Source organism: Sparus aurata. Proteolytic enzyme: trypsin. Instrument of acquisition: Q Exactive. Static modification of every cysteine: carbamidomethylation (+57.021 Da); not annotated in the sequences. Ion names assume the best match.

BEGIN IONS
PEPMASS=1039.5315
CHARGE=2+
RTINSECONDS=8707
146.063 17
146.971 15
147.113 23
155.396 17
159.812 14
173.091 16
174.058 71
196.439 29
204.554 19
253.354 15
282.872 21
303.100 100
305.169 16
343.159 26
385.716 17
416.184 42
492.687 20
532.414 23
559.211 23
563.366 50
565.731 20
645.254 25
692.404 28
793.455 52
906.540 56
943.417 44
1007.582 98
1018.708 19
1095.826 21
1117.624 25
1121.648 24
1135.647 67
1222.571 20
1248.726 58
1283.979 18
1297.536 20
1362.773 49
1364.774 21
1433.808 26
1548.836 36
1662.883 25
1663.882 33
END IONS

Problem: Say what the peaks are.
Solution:
146.063 a1+
147.113 y1+
174.058 b1+
303.100 b2+
343.159 int LND
416.184 b3+
563.366 y4+
645.254 b5+
692.404 y5+
793.455 y6+
906.540 y7+
943.417 b8+
1007.582 y8+
1135.647 y9+
1248.726 y10+
1362.773 y11+
1433.808 y12+
1548.836 y13+
1662.883 y14+
1663.882 y14+ 13C

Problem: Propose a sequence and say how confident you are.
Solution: (+42.01)-MELNDANLQTLTEFLRK - 99%

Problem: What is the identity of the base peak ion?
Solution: m/z 303.100 is labelled b2+, which refers to the first 2 residues (ME), charge 1+.